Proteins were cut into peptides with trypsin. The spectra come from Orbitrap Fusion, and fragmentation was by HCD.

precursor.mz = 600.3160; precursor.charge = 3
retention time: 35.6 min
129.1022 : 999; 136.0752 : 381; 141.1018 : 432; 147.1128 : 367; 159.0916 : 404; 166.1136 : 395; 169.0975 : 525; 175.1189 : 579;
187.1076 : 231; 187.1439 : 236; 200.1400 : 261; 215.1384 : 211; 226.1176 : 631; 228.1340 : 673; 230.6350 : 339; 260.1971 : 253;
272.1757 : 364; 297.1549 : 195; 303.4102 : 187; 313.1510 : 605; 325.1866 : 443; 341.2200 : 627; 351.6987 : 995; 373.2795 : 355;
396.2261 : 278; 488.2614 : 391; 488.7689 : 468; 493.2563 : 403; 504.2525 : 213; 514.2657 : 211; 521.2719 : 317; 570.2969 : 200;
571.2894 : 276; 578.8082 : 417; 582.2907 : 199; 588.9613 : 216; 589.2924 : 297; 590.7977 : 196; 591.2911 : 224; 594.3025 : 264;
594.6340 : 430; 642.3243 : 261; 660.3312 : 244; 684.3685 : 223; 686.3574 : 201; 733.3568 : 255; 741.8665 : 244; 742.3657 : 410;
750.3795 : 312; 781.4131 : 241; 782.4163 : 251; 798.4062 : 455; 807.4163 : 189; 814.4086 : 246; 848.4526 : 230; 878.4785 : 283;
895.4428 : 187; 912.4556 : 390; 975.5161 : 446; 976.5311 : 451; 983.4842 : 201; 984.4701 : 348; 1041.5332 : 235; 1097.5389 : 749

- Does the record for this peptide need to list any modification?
  No modification to report.

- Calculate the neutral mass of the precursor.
  First m/z − 1.00728, then × 3: 1797.926 Da.

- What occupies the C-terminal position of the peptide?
  R, that is, arginine.

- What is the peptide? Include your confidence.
  WLQTREPADLEERR
Match confidence: confident, 99%

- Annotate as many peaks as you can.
  175.1189: y1 | 166.1136: y2^2+ | 230.6350: y3^2+ | 351.6987: y5^2+ | 493.2563: y8^2+ | 686.3574: y11^2+ | 750.3795: y12^2+ | 1097.5389: b9 | 571.2894: y4-18 | 741.8665: y12-17^2+ | 798.4062: y13-17^2+ | 272.1757: a2 | 594.3025: precursor-18^3+ | 594.6340: precursor-17^3+ | 159.0916: imm(W) | 742.3657: y12-17^2+ isotope

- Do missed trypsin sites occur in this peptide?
  Missed cleavages: 2; C-terminal to R5 and R13.

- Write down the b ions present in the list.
  b9.